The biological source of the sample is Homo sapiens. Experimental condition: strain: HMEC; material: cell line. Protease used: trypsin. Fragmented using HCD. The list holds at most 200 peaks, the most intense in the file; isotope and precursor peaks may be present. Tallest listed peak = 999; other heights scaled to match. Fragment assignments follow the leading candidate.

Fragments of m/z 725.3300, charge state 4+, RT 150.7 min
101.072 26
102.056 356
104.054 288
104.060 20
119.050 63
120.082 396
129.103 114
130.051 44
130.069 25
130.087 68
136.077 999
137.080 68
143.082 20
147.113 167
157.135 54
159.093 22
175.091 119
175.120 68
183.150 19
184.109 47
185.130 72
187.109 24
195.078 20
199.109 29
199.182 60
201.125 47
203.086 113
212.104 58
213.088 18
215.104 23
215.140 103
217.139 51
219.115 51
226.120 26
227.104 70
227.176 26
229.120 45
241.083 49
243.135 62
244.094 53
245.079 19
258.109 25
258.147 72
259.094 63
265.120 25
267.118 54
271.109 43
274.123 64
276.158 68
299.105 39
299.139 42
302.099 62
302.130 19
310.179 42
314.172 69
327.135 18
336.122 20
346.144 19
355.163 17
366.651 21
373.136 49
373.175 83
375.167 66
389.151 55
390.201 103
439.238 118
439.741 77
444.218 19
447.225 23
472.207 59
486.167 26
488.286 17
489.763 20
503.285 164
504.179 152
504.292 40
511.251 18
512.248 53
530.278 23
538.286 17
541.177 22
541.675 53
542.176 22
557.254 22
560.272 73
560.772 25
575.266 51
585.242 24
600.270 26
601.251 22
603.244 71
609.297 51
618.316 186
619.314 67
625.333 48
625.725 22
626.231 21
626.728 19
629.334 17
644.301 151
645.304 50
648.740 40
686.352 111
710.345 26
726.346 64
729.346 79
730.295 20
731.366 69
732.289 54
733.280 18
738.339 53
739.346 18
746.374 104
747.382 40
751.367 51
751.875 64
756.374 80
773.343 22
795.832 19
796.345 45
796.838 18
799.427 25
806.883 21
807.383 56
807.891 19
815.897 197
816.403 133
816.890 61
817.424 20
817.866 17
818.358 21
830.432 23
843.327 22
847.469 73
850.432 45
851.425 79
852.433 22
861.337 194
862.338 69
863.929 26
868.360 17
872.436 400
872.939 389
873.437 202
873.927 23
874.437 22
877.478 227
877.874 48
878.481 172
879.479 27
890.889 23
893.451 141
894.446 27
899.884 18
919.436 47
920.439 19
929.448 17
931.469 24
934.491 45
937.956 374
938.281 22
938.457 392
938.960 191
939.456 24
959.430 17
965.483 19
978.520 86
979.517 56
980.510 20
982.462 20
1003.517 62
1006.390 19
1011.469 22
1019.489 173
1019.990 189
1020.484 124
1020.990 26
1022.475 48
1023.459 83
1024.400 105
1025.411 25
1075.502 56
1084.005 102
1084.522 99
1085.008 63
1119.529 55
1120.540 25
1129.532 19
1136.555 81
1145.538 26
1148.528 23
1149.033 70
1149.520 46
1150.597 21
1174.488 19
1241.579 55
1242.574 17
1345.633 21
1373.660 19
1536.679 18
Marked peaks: 101.072 -> imm Q, 102.056 -> imm E, 104.054 -> imm M, 120.082 -> imm F, 129.103 -> y(1)-18, 130.069 -> y(2)-17(2+), 130.087 -> y(1)-17, 136.077 -> imm Y, 137.080 -> imm Y 13C, 143.082 -> int(AA), 147.113 -> y(1), 175.091 -> a(2), 187.109 -> int(DV-28), 199.109 -> int(PE-28), 201.125 -> int(VE-28), 203.086 -> b(2), 215.104 -> int(DV), 215.140 -> int(IE-28), 227.104 -> int(PE), 229.120 -> int(VE), 241.083 -> int(EE-18), 243.135 -> int(IE), 244.094 -> int(QD), 258.109 -> int(AAD), 258.147 -> y(2)-18, 259.094 -> int(EE), 274.123 -> b(3), 276.158 -> y(2), 302.099 -> int(ADD), 373.136 -> int(AADD), 373.175 -> y(3)-17, 389.151 -> b(4), 390.201 -> y(3), 447.225 -> y(7)(2+), 472.207 -> int(DLNE), 486.167 -> b(5)-18, 503.285 -> y(4), 504.179 -> b(5), 504.292 -> y(4) 13C, 512.248 -> int(ERPE), 530.278 -> int(MIER), 560.272 -> y(9)(2+), 560.772 -> y(9)(2+) 13C, 585.242 -> b(6)-18, 600.270 -> int(PEPEF), 603.244 -> b(6), 618.316 -> y(5), 619.314 -> y(5) 13C, 729.346 -> y(6)-17, 732.289 -> b(7), 746.374 -> y(6), 747.382 -> y(6) 13C, 751.367 -> y(12)(2+), 751.875 -> y(12)(2+) 13C, 806.883 -> y(13)-18(2+), 807.383 -> y(13)-17(2+), 807.891 -> y(13)-17(2+) 13C, 815.897 -> y(13)(2+), 816.403 -> y(13)(2+) 13C, 843.327 -> b(8)-18, 861.337 -> b(8), 862.338 -> b(8) 13C, 863.929 -> y(14)-17(2+), 872.436 -> y(14)(2+), 872.939 -> y(14)(2+) 13C, 873.437 -> y(14)(2+) 13C2, 893.451 -> y(7), 894.446 -> y(7) 13C, 929.448 -> y(15)-17(2+), 937.956 -> y(15)(2+), 938.457 -> y(15)(2+) 13C, 938.960 -> y(15)(2+) 13C2, 939.456 -> y(15)(2+) 13C3, 1006.390 -> b(9)-18, 1019.489 -> y(16)(2+), 1019.990 -> y(16)(2+) 13C, 1020.484 -> y(16)(2+) 13C2, 1020.990 -> y(16)(2+) 13C3, 1022.475 -> y(8), 1024.400 -> b(9), 1025.411 -> b(9) 13C, 1075.502 -> y(17)-17(2+), 1084.005 -> y(17)(2+), 1119.529 -> y(9), 1120.540 -> y(9) 13C, 1148.528 -> y(18)(2+), 1345.633 -> y(11)
Best hit: MAADDVEEYMIERPEPEFQDLNEK
ID confidence: 0.99
Runners-up: none
Chemical formula: C124H188N30O46S2
Theoretical neutral mass: 2897.2735 Da
Species: Homo sapiens
Neutral mass: 2897.291 Da